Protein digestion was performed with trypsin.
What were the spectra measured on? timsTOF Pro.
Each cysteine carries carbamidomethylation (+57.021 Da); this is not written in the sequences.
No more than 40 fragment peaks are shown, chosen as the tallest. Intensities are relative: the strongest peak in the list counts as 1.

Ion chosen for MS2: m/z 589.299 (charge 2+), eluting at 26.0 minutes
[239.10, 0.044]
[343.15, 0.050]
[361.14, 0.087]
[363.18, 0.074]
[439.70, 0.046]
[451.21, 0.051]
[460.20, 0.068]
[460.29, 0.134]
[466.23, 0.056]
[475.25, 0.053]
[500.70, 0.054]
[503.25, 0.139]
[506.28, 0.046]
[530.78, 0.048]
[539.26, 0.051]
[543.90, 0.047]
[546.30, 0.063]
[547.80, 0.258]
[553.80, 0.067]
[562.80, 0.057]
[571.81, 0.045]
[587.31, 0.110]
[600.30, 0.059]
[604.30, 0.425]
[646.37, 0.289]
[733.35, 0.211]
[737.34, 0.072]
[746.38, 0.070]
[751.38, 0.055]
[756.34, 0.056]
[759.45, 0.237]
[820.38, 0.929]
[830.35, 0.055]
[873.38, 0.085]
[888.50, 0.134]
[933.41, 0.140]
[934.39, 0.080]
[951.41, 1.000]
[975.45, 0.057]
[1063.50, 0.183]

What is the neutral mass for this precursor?
Multiplying (m/z − 1.00728) by 2 gives a neutral mass of 1176.583 Da.

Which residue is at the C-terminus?
That is arginine (R).

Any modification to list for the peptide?
The answer is no.

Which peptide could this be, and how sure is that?
LLMSETEQAR [confident]

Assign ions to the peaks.
* 503.25 = y4+
* 604.30 = y5+
* 733.35 = y6+
* 820.38 = y7+
* 933.41 = y8-H2O+
* 934.39 = y8-NH3+
* 951.41 = y8+

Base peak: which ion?
m/z 951.41 is due to y8+, that is, the last 8 residues (MSETEQAR), charge 1+.